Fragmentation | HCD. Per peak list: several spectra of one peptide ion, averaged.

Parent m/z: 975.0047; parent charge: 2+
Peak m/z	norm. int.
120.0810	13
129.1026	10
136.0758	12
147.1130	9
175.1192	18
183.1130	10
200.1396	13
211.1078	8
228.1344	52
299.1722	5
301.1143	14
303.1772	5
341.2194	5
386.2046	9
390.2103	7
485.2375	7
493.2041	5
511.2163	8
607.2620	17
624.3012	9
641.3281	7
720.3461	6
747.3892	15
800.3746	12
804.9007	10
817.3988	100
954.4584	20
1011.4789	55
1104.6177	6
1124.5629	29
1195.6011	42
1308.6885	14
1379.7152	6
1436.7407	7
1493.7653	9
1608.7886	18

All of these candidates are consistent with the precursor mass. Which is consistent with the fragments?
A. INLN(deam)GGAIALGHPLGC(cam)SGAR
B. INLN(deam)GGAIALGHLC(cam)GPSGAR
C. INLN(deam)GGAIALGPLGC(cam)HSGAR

Answer: A
b and y ions matched in the spectrum: 20 for A, 18 for B and 17 for C.

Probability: 99%
Fragment ions: 175.12 is y1, 200.14 is a2, 211.11 is b2-NH3, 228.13 is b2, 299.17 is GGAI internal, 301.11 is N(deam)GGA internal, 303.18 is y3, 341.22 is b3, 390.21 is y4, 607.26 is y6, 624.30 is b7-NH3, 641.33 is b7, 720.35 is y7, 747.39 is y16++, 800.37 is y8-NH3, 804.90 is y17++, 817.40 is y8, 954.46 is y9, 1011.48 is y10, 1124.56 is y11, 1195.60 is y12, 1308.69 is y13, 1379.72 is y14, 1436.74 is y15, 1493.77 is y16, 1608.79 is y17